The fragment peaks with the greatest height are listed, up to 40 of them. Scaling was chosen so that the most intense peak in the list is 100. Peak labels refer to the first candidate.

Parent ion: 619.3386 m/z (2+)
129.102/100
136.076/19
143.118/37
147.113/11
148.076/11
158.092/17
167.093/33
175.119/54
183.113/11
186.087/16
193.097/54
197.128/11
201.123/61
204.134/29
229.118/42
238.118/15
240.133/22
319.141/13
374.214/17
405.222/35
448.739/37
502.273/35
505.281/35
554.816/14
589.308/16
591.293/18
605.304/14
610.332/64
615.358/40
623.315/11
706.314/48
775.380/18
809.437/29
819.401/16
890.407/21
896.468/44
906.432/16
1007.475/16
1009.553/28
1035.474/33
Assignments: 175.119 y1 +R, 374.214 y3 +AQ, 502.273 y4 +Q, 615.358 y5 +L, 809.437 y6 +H[Carbamidomethyl], 405.222 y6^2, 896.468 y7 +S, 448.739 y7^2, 1009.553 y8 +L, 505.281 y8^2, 554.816 y9^2 +V, 229.118 b2 +EV, 623.315 b5 +LSH[Carbamidomethyl], 158.092 y1-NH3, 605.304 b5-H2O, 201.123 a2, 610.332 precursor-H2O^2
What it could be:
1. EVLSH[Carbamidomethyl]LQAQR - 90%
PTMs: carbamidomethylation on H5
Molecular formula: C52H88N18O17
Calculated mass: 1236.6575 Da
Error: +4.2 ppm
Protein match: Filensin (BFSP1, Q12934)
Position in protein: 230-239
Residues the ladder does not order: A8-Q9

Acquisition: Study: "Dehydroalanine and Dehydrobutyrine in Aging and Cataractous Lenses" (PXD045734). Sample origin: Homo sapiens. The sample: material: lens fiber cells; extract: urea-insoluble fraction; lens region: outer nucleus. Digestion enzyme: trypsin. The instrument was Q Exactive, and the fragmentation method was HCD.